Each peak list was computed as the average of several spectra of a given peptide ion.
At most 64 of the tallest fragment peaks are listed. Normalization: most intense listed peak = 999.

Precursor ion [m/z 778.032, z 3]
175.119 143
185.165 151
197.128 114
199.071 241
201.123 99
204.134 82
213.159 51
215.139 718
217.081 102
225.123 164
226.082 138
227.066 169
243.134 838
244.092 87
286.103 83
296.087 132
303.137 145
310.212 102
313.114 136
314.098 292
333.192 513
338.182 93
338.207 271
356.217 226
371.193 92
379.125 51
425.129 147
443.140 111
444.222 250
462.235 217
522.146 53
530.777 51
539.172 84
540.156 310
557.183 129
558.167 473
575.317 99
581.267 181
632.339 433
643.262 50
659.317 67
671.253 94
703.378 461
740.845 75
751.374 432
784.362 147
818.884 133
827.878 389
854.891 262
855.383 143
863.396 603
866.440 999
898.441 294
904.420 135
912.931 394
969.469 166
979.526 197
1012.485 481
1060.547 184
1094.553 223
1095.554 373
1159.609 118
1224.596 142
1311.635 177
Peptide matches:
* DM[Oxidation]VIFREN[Deamidated]SEDIYAGIEWK (90%)
Modified residues: oxidation on M2 and deamidation on N8 | Chemical formula: C104H154N24O35S | Backbone bonds with an ion: 8 of 18 | Taxon: Escherichia coli
Fragment ions: 333.192 (y(2)), 462.235 (y(3)), 575.317 (y(4)), 632.339 (y(5)), 703.378 (y(6)), 866.440 (y(7)), 979.526 (y(8)), 1094.553 (y(9)), 444.222 (y(3)-H2O), 199.071 (b(2)-CH4SO), 371.193 (AGIE internal)

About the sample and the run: Sample organism: Escherichia coli. Tandem mass spectra were obtained by HCD.